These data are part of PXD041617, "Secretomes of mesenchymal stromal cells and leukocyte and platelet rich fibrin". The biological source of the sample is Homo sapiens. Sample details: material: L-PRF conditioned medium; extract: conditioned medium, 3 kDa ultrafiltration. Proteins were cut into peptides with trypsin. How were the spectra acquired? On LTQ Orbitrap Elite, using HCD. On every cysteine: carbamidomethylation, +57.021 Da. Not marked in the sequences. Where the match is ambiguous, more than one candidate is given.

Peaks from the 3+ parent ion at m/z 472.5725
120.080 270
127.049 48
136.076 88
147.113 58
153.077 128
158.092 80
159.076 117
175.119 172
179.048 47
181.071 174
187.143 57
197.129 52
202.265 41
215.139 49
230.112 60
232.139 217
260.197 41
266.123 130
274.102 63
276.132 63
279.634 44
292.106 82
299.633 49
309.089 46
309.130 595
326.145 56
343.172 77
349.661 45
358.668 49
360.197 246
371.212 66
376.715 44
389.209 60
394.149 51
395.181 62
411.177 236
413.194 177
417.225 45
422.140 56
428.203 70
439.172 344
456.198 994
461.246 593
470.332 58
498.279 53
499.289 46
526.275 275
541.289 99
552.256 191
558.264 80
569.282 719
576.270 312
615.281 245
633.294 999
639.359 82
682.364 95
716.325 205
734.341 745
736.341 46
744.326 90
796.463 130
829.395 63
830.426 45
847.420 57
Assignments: 175.119 y1 +R, 232.139 y2 +G, 360.197 y3 +Q, 461.246 y4 +T, 576.270 y5 +D, 633.294 y6 +G, 734.341 y7 +T, 847.420 y8 +L, 181.071 b1 +[Carbamyl]-H, 309.130 b2 +Q, 456.198 b3 +F, 569.282 b4 +L, 682.364 b5 +L, 158.092 y1-NH3, 343.172 y3-NH3, 558.264 y5-H2O, 279.634 y5-H2O++, 615.281 y6-H2O, 716.325 y7-H2O, 358.668 y7-H2O++, 292.106 b2-NH3, 439.172 b3-NH3, 552.256 b4-NH3, 153.077 a1, 428.203 a3, 541.289 a4, 159.076 int TG, 187.143 int LT-CO, 197.129 int LT-H2O, 215.139 int LT, 230.112 int TQ, 274.102 int TGD, 276.132 int QF, 120.080 immonium F
Sequences that fit:
#1 [Carbamyl]-HQFLLTGDTQGR: 0.90
Chemical formula: C60H94N20O20 | Calculated monoisotopic mass: 1414.6953 Da | Error: +0.2 ppm | Share of listed intensity explained: 78% | Bonds covered: 11 of 11 | Organism: Homo sapiens | Neutral mass: 1414.696 Da